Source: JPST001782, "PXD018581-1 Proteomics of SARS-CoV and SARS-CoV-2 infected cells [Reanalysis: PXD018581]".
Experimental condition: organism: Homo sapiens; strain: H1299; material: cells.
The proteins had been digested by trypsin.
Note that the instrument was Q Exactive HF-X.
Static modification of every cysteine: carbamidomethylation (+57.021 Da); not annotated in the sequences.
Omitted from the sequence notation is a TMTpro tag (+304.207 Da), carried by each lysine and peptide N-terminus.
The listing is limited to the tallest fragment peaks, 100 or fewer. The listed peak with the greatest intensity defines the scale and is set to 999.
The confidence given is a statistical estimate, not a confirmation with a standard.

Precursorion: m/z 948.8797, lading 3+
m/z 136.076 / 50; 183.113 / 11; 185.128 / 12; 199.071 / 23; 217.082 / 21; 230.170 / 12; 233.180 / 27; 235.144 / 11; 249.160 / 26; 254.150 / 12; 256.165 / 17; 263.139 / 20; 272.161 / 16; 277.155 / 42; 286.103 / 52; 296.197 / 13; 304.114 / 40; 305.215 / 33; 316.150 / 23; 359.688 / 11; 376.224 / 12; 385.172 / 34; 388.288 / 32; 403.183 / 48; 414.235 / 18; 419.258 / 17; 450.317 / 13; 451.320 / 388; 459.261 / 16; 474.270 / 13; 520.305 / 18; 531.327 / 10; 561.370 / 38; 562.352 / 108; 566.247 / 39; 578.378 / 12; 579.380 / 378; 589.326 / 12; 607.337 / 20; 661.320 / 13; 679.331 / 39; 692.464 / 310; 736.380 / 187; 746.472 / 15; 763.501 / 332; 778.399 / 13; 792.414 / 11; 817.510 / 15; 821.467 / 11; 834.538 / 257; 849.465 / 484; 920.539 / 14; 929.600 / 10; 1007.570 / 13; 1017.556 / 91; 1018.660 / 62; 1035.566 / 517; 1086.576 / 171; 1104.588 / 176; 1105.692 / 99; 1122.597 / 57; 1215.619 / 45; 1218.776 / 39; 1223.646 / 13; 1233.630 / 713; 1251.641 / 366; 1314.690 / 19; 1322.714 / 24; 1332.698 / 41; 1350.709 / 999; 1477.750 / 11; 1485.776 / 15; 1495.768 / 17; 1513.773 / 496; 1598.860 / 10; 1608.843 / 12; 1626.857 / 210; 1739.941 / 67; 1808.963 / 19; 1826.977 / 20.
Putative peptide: NTSELVSSEVYLLSALAALQK, probability 0.99
Elemental formula: C115[13C]14H216N26[15N]4O40; Share of listed intensity explained: 92%; Bond coverage: 18 of 20; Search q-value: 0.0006; Precursor neutral mass: 2843.617 Da; Order not fixed by the main ion series: V6-S7, A15-L16
Fragment matches: {"Y immonium": 136.08, "int(AL)": 185.13, "int(SE-H2O)": 199.07, "int(SE)": 217.08, "int(VY-CO)": 235.14, "int(YL-CO)": 249.16, "int(LSA-H2O)": 254.15, "int(ALA)": 256.17, "int(VY)": 263.14, "int(LSA)": 272.16, "int(YL)": 277.16, "int(SSE-H2O)": 286.10, "int(SSE)": 304.11, "intact tag": 305.22, "int(SEV)": 316.15, "int(VYL)": 376.22, "int(VSSE)": 403.18, "b1": 419.26, "y1": 451.32, "b2": 520.31, "y2-H2O": 561.37, "y2-NH3": 562.35, "y2": 579.38, "b3-H2O": 589.33, "b3": 607.34, "y3": 692.46, "b4": 736.38, "y4-NH3": 746.47, "y4": 763.50, "y5-NH3": 817.51, "a5": 821.47, "y5": 834.54, "b5": 849.47, "a7": 1007.57, "b7-H2O": 1017.56, "y7": 1018.66, "b7": 1035.57, "b8-H2O": 1104.59, "y8": 1105.69, "b8": 1122.60, "y9": 1218.78, "a9": 1223.65, "b9-H2O": 1233.63, "b9": 1251.64, "a10": 1322.71, "b10-H2O": 1332.70, "b10": 1350.71, "a11": 1485.78, "b11-H2O": 1495.77, "b11": 1513.77, "a12": 1598.86, "b12-H2O": 1608.84, "b12": 1626.86, "b13": 1739.94, "b14-H2O": 1808.96, "b14": 1826.98}